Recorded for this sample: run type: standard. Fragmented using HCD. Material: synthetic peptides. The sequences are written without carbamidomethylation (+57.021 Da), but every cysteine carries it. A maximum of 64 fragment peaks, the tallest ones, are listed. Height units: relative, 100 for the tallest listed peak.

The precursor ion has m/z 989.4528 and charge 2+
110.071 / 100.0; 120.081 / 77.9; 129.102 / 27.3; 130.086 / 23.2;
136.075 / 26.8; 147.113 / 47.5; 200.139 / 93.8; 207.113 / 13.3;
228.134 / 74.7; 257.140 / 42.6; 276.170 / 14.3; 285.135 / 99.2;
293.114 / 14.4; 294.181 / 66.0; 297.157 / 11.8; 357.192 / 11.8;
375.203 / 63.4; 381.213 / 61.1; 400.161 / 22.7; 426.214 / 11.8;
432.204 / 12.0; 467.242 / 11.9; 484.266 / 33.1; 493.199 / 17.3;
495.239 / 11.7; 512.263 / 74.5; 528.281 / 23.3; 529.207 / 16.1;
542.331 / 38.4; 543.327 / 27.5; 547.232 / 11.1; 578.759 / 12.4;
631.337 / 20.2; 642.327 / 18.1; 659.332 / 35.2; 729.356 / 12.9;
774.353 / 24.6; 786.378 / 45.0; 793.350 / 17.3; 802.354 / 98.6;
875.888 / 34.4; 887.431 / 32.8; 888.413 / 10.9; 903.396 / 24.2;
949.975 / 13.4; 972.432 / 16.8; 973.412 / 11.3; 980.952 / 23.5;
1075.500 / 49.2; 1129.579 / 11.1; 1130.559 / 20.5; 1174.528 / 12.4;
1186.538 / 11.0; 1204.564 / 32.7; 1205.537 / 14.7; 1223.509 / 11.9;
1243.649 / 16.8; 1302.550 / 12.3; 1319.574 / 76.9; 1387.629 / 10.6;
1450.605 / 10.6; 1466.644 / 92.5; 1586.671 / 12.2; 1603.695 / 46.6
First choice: NLFHFDESTTGSNFSFK (prob. 99%)
Mods: none | Calculated monoisotopic mass: 1976.8905 Da | Precursor mass error: +0.3 ppm | Share of listed intensity explained: 81%
Peak assignments:
110.071  imm H
120.081  imm F
129.102  y1-18
130.086  y1-17
147.113  y1
200.139  a2
228.134  b2
257.140  int(FH-28)
276.170  y2-18
285.135  int(FH)
294.181  y2
357.192  b3-18
375.203  b3
381.213  y3
400.161  int(HFD)
432.204  int(FHF)
484.266  a4
495.239  b4-17
512.263  b4
528.281  y4
529.207  int(HFDE)
547.232  int(FHFD)
631.337  a5
642.327  y5
659.332  b5
729.356  y6
774.353  b6
786.378  y7
793.350  y14-18^2
802.354  y14^2
875.888  y15^2
887.431  y8
903.396  b7
973.412  b8-17
1075.500  y10
1186.538  y11-18
1302.550  y12-17
1319.574  y12
1466.644  y13
1586.671  y14-17
1603.695  y14